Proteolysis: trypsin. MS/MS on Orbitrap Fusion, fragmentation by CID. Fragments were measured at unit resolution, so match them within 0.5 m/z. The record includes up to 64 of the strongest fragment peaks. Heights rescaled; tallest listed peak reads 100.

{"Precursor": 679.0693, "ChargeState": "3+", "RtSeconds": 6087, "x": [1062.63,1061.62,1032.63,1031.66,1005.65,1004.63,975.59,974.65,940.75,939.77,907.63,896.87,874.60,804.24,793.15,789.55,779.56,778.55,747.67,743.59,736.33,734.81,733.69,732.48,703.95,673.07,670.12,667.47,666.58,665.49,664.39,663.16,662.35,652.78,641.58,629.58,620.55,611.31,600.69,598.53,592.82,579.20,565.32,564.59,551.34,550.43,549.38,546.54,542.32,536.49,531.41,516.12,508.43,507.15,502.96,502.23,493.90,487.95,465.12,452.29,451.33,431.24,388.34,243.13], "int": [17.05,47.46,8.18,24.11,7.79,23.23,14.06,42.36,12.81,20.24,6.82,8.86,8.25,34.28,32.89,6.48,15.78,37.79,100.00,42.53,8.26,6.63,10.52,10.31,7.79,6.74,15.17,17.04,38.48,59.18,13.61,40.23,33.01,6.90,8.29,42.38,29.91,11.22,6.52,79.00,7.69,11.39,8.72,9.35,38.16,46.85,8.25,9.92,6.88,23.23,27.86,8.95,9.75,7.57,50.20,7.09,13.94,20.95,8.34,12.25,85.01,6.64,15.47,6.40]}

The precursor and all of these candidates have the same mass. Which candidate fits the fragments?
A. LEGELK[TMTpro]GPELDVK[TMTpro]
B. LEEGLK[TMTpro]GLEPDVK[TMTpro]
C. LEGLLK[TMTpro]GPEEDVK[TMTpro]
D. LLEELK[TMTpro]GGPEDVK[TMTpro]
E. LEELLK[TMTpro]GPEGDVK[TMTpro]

A. Totals of matched b and y ions: 22 for A, 18 for B, 8 for C, 9 for D and 12 for E.

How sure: 99%
Peak labels:
ion	m/z
y8++	747.67
y1	451.33
y11+++	598.53
y3	665.49
y6++	502.96
y7	1061.62
y2	550.43
b11++	743.59
b9++	629.58
b6	974.65
y4	778.55
y9++	804.24
b12++	793.15
b9-H2O++	620.55
y7++	531.41
b7	1031.66
y9+++	536.49
y6	1004.63
b6++	487.95
y7 isotope	1062.63
y4 isotope	779.56
b6 isotope	975.59
y6-H2O++	493.90
y1 isotope	452.29
b8++	565.32
y12+++	641.58
b7 isotope	1032.63
y6 isotope	1005.65
b5	542.32
y5	907.63
p-H2O+++	673.07
b2	243.13